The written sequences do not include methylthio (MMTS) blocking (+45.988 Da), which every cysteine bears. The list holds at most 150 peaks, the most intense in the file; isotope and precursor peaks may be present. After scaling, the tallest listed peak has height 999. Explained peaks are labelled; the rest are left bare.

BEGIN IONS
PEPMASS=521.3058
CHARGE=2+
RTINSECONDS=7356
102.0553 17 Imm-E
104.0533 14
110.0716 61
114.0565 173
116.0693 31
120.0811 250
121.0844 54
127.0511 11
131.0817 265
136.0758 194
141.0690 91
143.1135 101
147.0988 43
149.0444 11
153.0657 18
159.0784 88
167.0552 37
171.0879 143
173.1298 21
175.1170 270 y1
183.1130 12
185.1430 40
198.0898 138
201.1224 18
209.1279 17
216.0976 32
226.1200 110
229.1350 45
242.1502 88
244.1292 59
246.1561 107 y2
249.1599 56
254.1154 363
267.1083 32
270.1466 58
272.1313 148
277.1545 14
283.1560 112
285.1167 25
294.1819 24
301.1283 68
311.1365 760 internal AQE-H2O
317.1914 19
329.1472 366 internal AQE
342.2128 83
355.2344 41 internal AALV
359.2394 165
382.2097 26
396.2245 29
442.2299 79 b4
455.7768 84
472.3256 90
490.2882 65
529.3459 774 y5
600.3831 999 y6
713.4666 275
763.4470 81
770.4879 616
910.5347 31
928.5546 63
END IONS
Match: LAQEAALVAR
Reliability: more likely than not

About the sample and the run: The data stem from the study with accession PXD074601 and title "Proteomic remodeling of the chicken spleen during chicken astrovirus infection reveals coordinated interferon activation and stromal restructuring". The specimen is from Gallus gallus. Conditions of this sample: strain: specific-pathogen-free White Leghorn; material: spleen; time: 4 days post-infection. The protein sample was treated with trypsin for digestion. Instrument = Q Exactive.